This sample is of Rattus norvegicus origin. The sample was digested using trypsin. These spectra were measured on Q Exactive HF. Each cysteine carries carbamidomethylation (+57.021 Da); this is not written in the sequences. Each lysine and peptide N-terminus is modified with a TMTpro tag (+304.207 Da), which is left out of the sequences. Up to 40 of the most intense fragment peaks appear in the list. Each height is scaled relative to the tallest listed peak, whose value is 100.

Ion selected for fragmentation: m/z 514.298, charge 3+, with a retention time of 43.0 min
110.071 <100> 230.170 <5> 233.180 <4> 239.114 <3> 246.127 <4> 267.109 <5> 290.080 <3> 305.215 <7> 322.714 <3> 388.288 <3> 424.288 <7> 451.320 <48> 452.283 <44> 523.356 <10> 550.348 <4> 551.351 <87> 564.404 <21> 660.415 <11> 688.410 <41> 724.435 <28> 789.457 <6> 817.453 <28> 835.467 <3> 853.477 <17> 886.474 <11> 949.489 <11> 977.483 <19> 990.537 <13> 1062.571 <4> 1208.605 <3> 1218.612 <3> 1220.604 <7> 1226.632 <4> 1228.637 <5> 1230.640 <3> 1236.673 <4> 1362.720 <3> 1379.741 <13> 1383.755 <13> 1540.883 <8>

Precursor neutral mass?
First m/z − 1.00728, then × 3: 1539.872 Da.

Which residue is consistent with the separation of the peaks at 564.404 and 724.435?
The difference is 160.031, which corresponds to cysteine (C) with carbamidomethylation, residue mass 160.031.

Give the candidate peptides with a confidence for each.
{"FVHECIK": "very strong, 99%"}

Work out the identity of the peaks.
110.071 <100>[H immonium] 230.170 <5>[?] 233.180 <4>[?] 239.114 <3>[int(HE-CO)] 246.127 <4>[?] 267.109 <5>[int(HE)] 290.080 <3>[int(EC)] 305.215 <7>[intact tag] 322.714 <3>[?] 388.288 <3>[?] 424.288 <7>[a1] 451.320 <48>[y1] 452.283 <44>[b1] 523.356 <10>[a2] 550.348 <4>[?] 551.351 <87>[b2] 564.404 <21>[y2] 660.415 <11>[a3] 688.410 <41>[b3] 724.435 <28>[y3] 789.457 <6>[a4] 817.453 <28>[b4] 835.467 <3>[y4-H2O] 853.477 <17>[y4] 886.474 <11>[?] 949.489 <11>[a5] 977.483 <19>[b5] 990.537 <13>[y5] 1062.571 <4>[?] 1208.605 <3>[?] 1218.612 <3>[?] 1220.604 <7>[?] 1226.632 <4>[?] 1228.637 <5>[?] 1230.640 <3>[?] 1236.673 <4>[?] 1362.720 <3>[?] 1379.741 <13>[?] 1383.755 <13>[?] 1540.883 <8>[precursor]

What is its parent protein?
GPI inositol-deacylase (Pgap1, Q765A7), residues 146 to 152.

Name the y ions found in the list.
y1, y2, y3, y4 and y5.

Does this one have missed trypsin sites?
Missed sites: 0.

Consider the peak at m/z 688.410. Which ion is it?
m/z: 688.410 | Ion: b3 | Description: the first 3 residues (FVH), charge 1+